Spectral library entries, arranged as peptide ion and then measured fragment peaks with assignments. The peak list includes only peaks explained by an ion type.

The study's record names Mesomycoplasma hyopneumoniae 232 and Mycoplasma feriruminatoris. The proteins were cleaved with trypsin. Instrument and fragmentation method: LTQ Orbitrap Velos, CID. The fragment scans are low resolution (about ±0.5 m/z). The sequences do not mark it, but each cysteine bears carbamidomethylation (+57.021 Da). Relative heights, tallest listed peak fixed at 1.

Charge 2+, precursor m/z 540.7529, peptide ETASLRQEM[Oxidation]
579.28 = 1.000 (y4) / 897.47 = 0.346 (b8-H2O) / 692.40 = 0.340 (y5) / 779.38 = 0.289 (y6) / 425.81 = 0.218 (y7++)
390.28 = 0.214 (y6++) / 768.44 = 0.187 (b7-H2O) / 850.42 = 0.180 (y7) / 371.17 = 0.176 (b4-H2O) / 562.25 = 0.173 (y4-NH3)
640.36 = 0.172 (b6-H2O) / 580.28 = 0.165 (y4 iso1) / 561.23 = 0.142 (y4-H2O) / 484.27 = 0.118 (b5-H2O) / 915.50 = 0.110 (b8)
423.21 = 0.103 (y3) / 693.37 = 0.086 (y5 iso1) / 416.94 = 0.084 (y7-H2O++) / 166.01 = 0.081 (y1) / 675.34 = 0.071 (y5-NH3)
295.09 = 0.068 (y2) / 213.03 = 0.065 (b2-H2O) / 277.08 = 0.064 (y2-H2O) / 284.09 = 0.063 (b3-H2O) / 780.38 = 0.062 (y6 iso1)
658.40 = 0.055 (b6) / 851.48 = 0.053 (y7 iso1) / 674.42 = 0.052 (y5-H2O) / 916.58 = 0.046 (b8 iso1) / 761.42 = 0.043 (y6-H2O)
786.50 = 0.038 (b7) / 502.36 = 0.035 (b5) / 485.27 = 0.027 (b5-H2O iso1) / 372.36 = 0.027 (b4-H2O iso1) / 563.27 = 0.027 (y4-NH3 iso1)
474.28 = 0.021 (a5) / 424.27 = 0.017 (y3 iso1) / 676.31 = 0.017 (y5-NH3 iso1) / 389.20 = 0.016 (b4)
Probability correct: 99%

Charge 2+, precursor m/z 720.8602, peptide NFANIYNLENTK
881.44 = 1.000 (y7) / 882.45 = 0.377 (y7 iso1) / 1108.55 = 0.350 (y9) / 560.28 = 0.337 (b5) / 1179.60 = 0.326 (y10)
1180.61 = 0.191 (y10 iso1) / 994.52 = 0.185 (y8) / 333.13 = 0.171 (b3) / 543.21 = 0.168 (b5-NH3) / 491.19 = 0.144 (y4)
262.04 = 0.130 (b2) / 604.30 = 0.127 (y5) / 362.16 = 0.121 (y3) / 1109.54 = 0.110 (y9 iso1) / 447.22 = 0.110 (b4)
234.07 = 0.088 (a2) / 995.50 = 0.083 (y8 iso1) / 933.47 = 0.074 (b8-NH3) / 863.44 = 0.074 (y7-H2O) / 663.87 = 0.072 (y11++)
561.30 = 0.065 (b5 iso1) / 1162.58 = 0.062 (y10-NH3) / 1091.50 = 0.060 (y9-NH3) / 950.51 = 0.059 (b8) / 473.26 = 0.053 (y4-H2O)
430.11 = 0.049 (b4-NH3) / 532.30 = 0.043 (a5) / 245.07 = 0.042 (b2-NH3) / 820.33 = 0.041 (b7-NH3) / 492.21 = 0.038 (y4 iso1)
544.32 = 0.033 (b5-NH3 iso1) / 315.15 = 0.032 (b3-H2O) / 1079.46 = 0.031 (b9) / 1193.63 = 0.031 (b10) / 448.18 = 0.030 (b4 iso1)
934.51 = 0.026 (b8-NH3 iso1) / 1080.54 = 0.026 (b9 iso1) / 605.33 = 0.025 (y5 iso1) / 1294.68 = 0.023 (b11) / 1163.58 = 0.018 (y10-NH3 iso1)
1092.58 = 0.017 (y9-NH3 iso1)
Probability correct: 99%

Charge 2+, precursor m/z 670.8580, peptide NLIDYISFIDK
1000.58 = 1.000 (y8) / 1113.65 = 0.967 (y9) / 1114.67 = 0.444 (y9 iso1) / 609.39 = 0.419 (y5) / 1001.58 = 0.366 (y8 iso1)
341.23 = 0.306 (b3) / 722.49 = 0.305 (y6) / 885.58 = 0.227 (y7) / 522.34 = 0.210 (y4) / 732.43 = 0.202 (b6)
619.17 = 0.193 (b5) / 228.09 = 0.150 (b2) / 819.43 = 0.115 (b7) / 200.11 = 0.104 (a2) / 1079.72 = 0.102 (b9)
610.38 = 0.094 (y5 iso1) / 733.54 = 0.081 (b6 iso1) / 723.56 = 0.080 (y6 iso1) / 886.59 = 0.078 (y7 iso1) / 523.39 = 0.061 (y4 iso1)
262.15 = 0.061 (y2) / 715.47 = 0.061 (b6-NH3) / 456.28 = 0.060 (b4) / 820.49 = 0.049 (b7 iso1) / 1080.70 = 0.037 (b9 iso1)
324.28 = 0.033 (b3-NH3) / 323.25 = 0.033 (b3-H2O) / 602.30 = 0.032 (b5-NH3) / 375.33 = 0.030 (y3) / 313.21 = 0.027 (a3)
439.33 = 0.020 (b4-NH3) / 982.57 = 0.020 (y8-H2O)
Probability correct: 99%